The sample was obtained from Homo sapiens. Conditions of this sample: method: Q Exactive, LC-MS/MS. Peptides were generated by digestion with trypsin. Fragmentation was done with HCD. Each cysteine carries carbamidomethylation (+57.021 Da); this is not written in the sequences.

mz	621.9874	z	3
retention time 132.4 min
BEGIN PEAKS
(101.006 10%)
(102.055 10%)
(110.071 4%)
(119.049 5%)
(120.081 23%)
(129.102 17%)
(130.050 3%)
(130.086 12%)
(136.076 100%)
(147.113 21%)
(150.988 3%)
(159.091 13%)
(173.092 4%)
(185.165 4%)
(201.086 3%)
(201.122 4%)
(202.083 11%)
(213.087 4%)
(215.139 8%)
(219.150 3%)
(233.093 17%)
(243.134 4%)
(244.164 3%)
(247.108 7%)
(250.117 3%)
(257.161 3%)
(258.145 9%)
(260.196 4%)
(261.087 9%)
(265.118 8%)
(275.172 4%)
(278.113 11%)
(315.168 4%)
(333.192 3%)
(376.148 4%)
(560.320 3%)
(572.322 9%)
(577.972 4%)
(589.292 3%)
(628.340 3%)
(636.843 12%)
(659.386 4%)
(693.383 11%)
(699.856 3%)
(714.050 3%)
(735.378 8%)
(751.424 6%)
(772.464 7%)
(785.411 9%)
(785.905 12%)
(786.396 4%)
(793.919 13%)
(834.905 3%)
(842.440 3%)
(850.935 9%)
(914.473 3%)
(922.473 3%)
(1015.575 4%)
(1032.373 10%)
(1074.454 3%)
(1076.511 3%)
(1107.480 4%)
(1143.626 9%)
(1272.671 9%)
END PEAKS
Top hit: YNSNLEEEIVRLEQK, 99%
Modifications: none
Molecular formula: C80H130N22O29
Matched intensity: 60%
Protein: Ras association domain-containing protein 8 (RASSF8, Q8NHQ8)
Organism: Homo sapiens
Residues whose order the peaks leave open: S3-N4, E7-I9, V10-E13
Matched peaks: {"147.11": "y(1) +K", "275.17": "y(2) +Q", "772.46": "y(6)", "1143.63": "y(9) +EEI", "572.32": "y(9)(2+)", "1272.67": "y(10) +E", "636.84": "y(10)(2+)", "693.38": "y(11)(2+) +L", "793.92": "y(13)(2+) +SN", "850.94": "y(14)(2+) +N", "278.11": "b(2) +YN", "129.10": "y(1)-18", "130.09": "y(1)-17", "257.16": "y(2)-18", "258.15": "y(2)-17", "628.34": "y(10)-17(2+)", "785.41": "y(13)-17(2+)", "842.44": "y(14)-17(2+)", "261.09": "b(2)-17", "1074.45": "b(9)-18", "786.40": "b(13)-18(2+)", "250.12": "a(2)", "202.08": "internal NS", "215.14": "internal LE-28", "243.13": "internal LE", "102.06": "imm E", "136.08": "imm Y"}